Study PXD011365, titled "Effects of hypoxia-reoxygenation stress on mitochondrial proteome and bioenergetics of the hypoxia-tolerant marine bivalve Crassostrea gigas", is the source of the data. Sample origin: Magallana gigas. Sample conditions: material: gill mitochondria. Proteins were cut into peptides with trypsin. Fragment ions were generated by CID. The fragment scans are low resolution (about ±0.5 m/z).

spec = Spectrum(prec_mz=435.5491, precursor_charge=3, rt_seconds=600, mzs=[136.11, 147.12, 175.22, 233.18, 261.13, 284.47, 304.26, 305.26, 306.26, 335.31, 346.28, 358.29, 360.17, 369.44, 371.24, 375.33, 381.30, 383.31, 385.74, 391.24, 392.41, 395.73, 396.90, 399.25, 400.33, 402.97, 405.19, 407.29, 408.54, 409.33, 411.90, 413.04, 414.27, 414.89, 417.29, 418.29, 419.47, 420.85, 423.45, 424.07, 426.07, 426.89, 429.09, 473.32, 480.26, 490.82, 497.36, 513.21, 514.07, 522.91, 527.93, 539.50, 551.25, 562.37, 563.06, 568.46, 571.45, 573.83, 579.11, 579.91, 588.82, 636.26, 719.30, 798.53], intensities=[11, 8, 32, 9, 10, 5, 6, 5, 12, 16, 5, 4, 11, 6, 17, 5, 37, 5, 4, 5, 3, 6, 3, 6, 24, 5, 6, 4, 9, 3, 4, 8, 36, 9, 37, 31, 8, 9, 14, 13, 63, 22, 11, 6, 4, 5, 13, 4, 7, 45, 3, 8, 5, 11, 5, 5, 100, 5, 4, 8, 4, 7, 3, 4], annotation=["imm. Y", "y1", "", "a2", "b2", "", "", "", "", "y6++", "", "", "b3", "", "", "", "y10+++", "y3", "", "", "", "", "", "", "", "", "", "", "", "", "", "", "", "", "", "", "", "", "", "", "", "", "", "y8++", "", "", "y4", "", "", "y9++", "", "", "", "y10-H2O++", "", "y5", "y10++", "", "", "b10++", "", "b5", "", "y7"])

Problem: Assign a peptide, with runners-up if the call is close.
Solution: YPVM[+15.9949]ETANVHK
How sure: 99%
Next best: none

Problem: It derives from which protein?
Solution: Pyruvate dehydrogenase phosphatase regulatory subunit, mitochondrial (A0A8W8K5Y5), residues 358 to 368 (other genes whose proteins hold it: 4).

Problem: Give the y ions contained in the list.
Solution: y1, y3, y4, y5, y6, y7, y8, y9 and y10.

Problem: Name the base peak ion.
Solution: m/z 571.45, ion y10++, the last 10 residues (PVMETANVHK), charge 2+.

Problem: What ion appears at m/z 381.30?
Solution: m/z 381.30 is identified as y10+++, representing the last 10 residues (PVMETANVHK), charge 3+.